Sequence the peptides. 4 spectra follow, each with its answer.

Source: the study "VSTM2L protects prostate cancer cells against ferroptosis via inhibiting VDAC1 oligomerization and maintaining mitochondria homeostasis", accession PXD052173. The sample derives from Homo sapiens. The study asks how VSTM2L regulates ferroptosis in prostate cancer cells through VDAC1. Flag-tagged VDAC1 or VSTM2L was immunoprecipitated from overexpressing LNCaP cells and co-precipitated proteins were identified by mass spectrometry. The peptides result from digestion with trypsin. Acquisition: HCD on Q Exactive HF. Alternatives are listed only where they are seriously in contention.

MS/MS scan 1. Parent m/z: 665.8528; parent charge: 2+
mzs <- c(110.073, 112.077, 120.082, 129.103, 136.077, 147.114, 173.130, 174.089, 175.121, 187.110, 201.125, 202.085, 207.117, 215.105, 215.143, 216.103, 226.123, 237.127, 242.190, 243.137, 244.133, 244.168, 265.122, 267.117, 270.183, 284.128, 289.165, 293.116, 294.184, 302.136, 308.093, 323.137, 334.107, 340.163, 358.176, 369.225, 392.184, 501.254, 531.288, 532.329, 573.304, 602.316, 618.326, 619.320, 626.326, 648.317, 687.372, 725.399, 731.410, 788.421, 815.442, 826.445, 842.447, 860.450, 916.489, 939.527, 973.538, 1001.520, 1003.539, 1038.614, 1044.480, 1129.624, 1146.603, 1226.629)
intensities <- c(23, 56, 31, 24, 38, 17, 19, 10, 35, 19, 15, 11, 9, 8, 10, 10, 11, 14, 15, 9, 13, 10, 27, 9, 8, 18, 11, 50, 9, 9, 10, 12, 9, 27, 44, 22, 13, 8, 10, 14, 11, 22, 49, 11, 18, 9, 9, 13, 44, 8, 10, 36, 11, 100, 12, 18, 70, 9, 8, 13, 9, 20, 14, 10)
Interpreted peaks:
* 175.121 = y_1 +R
* 369.225 = y_3 +PP
* 626.326 = y_5 +QE
* 725.399 = y_6 +V
* 826.445 = y_7 +T
* 939.527 = y_8 +L
* 1038.614 = y_9 +V
* 293.116 = b_2 +YE
* 392.184 = b_3 +V
* 687.372 = b_6-H2O
* 815.442 = b_7-H2O
* 265.122 = a_2
* 136.077 = Imm-Y
Proposed peptide: YEVLTVQEPPR 99%
Mods: none; Chemical formula: C60H95N15O19; Error: -1.4 ppm

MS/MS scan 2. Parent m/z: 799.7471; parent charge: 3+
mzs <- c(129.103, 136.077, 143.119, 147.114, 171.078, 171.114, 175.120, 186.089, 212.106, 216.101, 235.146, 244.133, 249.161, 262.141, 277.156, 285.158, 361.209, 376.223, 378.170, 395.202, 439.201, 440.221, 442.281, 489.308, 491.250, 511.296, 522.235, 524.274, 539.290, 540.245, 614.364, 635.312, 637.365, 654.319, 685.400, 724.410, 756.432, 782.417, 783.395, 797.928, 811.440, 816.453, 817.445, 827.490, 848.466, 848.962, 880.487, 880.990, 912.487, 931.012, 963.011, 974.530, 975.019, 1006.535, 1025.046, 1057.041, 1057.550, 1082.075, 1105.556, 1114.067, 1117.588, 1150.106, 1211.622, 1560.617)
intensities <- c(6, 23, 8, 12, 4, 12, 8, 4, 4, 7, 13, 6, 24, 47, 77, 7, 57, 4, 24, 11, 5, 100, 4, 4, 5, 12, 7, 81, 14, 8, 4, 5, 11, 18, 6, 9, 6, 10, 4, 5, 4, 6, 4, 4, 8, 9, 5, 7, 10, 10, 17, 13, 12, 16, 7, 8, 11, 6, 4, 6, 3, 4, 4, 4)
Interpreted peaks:
* 175.120 = y_1 +R
* 442.281 = y_4 +PAV
* 614.364 = y_6 +AT
* 685.400 = y_7 +A
* 756.432 = y_8 +A
* 724.410 = y_16^2+
* 797.928 = y_17^2+ +M(ox)
* 848.466 = y_18^2+ +T
* 912.487 = y_19^2+ +Q
* 963.011 = y_20^2+ +T
* 1006.535 = y_21^2+ +S
* 1057.041 = y_22^2+ +T
* 1114.067 = y_23^2+ +N
* 171.114 = b_2 +VA
* 285.158 = b_3 +N
* 880.487 = y_10-H2O
* 816.453 = y_18-CH4SO^2+
* 931.012 = y_20-CH4SO^2+
* 974.530 = y_21-CH4SO^2+
* 1025.046 = y_22-CH4SO^2+
* 1082.075 = y_23-CH4SO^2+
* 1105.556 = y_23-NH3^2+
* 143.119 = a_2
* 848.962 = y_18^2+ M+1
* 1057.550 = y_22^2+ M+1
Proposed peptide: VANTSTQTM(ox)GPRPAAAAAAATPAVR 99%
Mods: oxidation on M9; Chemical formula: C99H169N33O34S; Error: -1.5 ppm

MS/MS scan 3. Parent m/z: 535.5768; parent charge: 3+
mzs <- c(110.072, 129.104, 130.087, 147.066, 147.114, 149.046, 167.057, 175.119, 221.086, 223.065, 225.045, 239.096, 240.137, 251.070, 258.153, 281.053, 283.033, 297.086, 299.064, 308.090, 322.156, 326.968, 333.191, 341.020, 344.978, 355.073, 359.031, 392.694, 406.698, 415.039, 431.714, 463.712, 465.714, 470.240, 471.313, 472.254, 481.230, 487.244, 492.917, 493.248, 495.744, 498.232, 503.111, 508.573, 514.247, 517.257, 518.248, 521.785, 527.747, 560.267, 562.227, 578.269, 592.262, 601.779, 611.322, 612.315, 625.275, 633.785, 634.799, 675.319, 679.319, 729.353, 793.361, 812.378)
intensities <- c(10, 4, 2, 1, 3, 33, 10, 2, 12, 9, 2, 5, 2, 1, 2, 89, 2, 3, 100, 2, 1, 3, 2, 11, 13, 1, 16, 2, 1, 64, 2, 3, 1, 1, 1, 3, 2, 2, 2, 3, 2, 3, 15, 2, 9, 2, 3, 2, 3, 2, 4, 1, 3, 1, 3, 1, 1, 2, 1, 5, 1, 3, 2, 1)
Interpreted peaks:
* 147.114 = y_1 +K
* 679.319 = y_5
* 793.361 = y_6 +N
* 465.714 = y_7^2+ +H
* 562.227 = b_4
* 675.319 = b_5 +L
* 812.378 = b_6 +H
* 406.698 = b_6^2+
* 463.712 = b_7^2+ +N
* 527.747 = b_8^2+ +Q
* 592.262 = b_9^2+ +E
* 129.104 = y_1-H2O
* 130.087 = y_1-NH3
* 578.269 = y_9-NH3^2+
* 498.232 = b_4-CH4SO
* 611.322 = b_5-CH4SO
* 514.247 = prec-CH4SO^3+
* 110.072 = Imm-H
Proposed peptide: RM(ox)EELHNQEM(ox)QK 90%
Mods: oxidation on M2 and oxidation on M10; Chemical formula: C63H105N21O24S2; Error: +0.2 ppm

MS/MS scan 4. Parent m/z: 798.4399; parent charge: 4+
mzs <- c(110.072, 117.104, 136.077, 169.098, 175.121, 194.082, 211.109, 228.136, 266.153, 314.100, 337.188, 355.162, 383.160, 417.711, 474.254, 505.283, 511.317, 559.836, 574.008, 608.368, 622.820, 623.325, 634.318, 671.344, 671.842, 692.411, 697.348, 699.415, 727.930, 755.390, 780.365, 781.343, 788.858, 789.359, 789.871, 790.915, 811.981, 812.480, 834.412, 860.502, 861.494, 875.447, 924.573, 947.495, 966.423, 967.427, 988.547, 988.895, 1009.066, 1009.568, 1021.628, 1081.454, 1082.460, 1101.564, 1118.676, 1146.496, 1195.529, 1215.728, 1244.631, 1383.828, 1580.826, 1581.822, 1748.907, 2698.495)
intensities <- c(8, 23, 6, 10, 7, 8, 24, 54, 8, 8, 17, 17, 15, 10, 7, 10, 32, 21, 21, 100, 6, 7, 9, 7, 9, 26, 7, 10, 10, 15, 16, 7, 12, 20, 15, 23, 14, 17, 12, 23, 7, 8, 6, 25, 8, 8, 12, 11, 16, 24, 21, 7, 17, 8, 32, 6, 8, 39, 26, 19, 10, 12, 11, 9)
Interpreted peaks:
* 175.121 = y_1 +R
* 699.415 = y_6
* 924.573 = y_8 +PK
* 1021.628 = y_9 +P
* 511.317 = y_9^2+
* 1118.676 = y_10 +P
* 559.836 = y_10^2+
* 1215.728 = y_11 +P
* 608.368 = y_11^2+
* 1383.828 = y_13 +PA
* 692.411 = y_13^2+
* 727.930 = y_14^2+ +A
* 811.981 = y_16^2+ +PA
* 860.502 = y_17^2+ +P
* 574.008 = y_17^3+
* 1009.066 = y_20^2+ +PEA
* 988.547 = y_29^3+
* 228.136 = b_2 +VQ
* 211.109 = b_2-NH3
* 169.098 = int(AP)
* 266.153 = int(APP)
* 337.188 = int(APPA)
* 505.283 = int(PPAAPA)
* 110.072 = Imm-H
* 812.480 = y_16^2+ M+1
* 1009.568 = y_20^2+ M+1
Proposed peptide: VQPGENSVLHLPEAPPAAPAPPPPKPGKELR 90%
Mods: none; Chemical formula: C145H232N40O41; Error: +0.2 ppm